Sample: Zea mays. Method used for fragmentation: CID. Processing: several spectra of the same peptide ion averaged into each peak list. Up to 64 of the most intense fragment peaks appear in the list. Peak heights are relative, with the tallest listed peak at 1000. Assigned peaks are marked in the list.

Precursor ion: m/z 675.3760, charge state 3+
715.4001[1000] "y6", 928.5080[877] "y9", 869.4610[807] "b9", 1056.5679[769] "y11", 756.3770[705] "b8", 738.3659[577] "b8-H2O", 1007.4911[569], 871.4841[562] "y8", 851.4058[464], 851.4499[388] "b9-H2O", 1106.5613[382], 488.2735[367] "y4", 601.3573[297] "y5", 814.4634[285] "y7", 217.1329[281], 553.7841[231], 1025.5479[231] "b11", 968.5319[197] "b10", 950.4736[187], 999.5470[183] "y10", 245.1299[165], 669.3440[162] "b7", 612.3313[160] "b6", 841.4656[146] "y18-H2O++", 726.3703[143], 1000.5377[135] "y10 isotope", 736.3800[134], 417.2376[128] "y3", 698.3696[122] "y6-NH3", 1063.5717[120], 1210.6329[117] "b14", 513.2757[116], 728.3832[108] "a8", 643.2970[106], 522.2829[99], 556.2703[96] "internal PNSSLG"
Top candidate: IPNSSLGSIVGAGGVNLAEIR
Est. probability: 0.99
Mods: none | Calculated mass: 2023.1062 Da | Intensity explained: 74% | Backbone bonds with an ion: 13 of 20